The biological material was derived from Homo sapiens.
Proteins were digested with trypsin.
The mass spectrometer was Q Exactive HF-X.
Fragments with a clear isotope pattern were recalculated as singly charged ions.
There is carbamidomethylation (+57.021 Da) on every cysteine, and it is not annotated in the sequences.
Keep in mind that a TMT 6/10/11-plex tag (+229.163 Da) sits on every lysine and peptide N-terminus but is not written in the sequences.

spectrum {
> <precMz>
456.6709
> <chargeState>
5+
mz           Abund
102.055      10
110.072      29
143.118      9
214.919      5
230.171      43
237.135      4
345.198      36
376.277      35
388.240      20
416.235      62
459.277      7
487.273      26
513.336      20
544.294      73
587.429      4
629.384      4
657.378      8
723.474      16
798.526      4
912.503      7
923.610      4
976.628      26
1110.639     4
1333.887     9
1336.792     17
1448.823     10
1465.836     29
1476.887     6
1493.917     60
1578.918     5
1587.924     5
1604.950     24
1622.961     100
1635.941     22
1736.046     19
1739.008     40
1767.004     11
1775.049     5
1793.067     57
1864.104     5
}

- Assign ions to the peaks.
  y1 +K	376.277
y2 +H	513.336
y4 +PL	723.474
y6 +PR	976.628
y7 +K	1333.887
y8 +C	1493.917
y9 +E	1622.961
y10 +L	1736.046
y11 +G	1793.067
y12 +A	1864.104
b1 +D	345.198
b2 +A	416.235
b3 +A	487.273
b4 +G	544.294
b5 +L	657.378
b12	1767.004
y8-NH3	1476.887
y9-H2O	1604.950
y11-H2O	1775.049
a2	388.240
a3	459.277
a5	629.384
a12	1739.008
Imm-E	102.055
Imm-H	110.072
whole tag	230.171

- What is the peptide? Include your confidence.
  {"DAAGLECKPRPLHK": "confident, 99%"}